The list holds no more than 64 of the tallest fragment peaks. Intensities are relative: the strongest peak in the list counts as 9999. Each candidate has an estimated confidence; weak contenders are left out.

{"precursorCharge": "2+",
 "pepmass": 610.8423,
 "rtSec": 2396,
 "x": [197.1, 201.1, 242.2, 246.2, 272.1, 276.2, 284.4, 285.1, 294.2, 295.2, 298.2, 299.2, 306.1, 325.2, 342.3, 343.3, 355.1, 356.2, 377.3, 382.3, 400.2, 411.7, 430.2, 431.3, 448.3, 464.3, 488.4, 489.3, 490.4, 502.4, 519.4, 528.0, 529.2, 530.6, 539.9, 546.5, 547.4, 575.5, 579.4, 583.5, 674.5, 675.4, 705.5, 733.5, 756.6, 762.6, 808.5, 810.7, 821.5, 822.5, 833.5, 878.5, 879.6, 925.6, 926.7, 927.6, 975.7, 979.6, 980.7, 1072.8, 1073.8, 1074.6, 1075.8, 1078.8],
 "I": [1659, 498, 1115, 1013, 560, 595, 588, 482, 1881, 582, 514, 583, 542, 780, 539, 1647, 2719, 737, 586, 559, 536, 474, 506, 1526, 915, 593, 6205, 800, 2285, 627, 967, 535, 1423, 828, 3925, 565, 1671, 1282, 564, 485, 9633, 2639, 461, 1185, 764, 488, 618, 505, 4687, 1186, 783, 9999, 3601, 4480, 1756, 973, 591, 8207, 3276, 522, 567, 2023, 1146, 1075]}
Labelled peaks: 246.2 is y2 +VK | 431.3 is y3 +K(cam) | 488.4 is y4 +G | 674.5 is y5 +W | 821.5 is y6 +F | 878.5 is y7 +G | 979.6 is y8 +T | 490.4 is y8^2 | 1078.8 is y9 +V | 539.9 is y9^2 | 575.5 is y10^2 +A | 242.2 is b3 +AAV | 343.3 is b4 +T | 400.2 is b5 +G | 547.4 is b6 +F | 733.5 is b7 +W | 975.7 is b9 +GK(cam) | 1074.6 is b10 +V | 325.2 is b4-H2O | 382.3 is b5-H2O | 529.2 is b6-H2O | 705.5 is a7 | 489.3 is y4 13C | 675.4 is y5 13C | 822.5 is y6 13C | 879.6 is y7 13C | 980.7 is y8 13C | 1075.8 is b10 13C
Ranked matches:
1. AAVTGFWGK(cam)VK [likely]

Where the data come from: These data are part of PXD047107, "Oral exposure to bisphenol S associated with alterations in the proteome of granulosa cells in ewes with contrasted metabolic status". organism=Ovis aries. Sample details: strain: Ile-de-France; material: granulosa cells from preovulatory follicles; fraction: gel band 4. Protein cleavage by trypsin. The instrument in this experiment was LTQ Orbitrap Velos. Expect fragment mass errors of up to 0.5 m/z.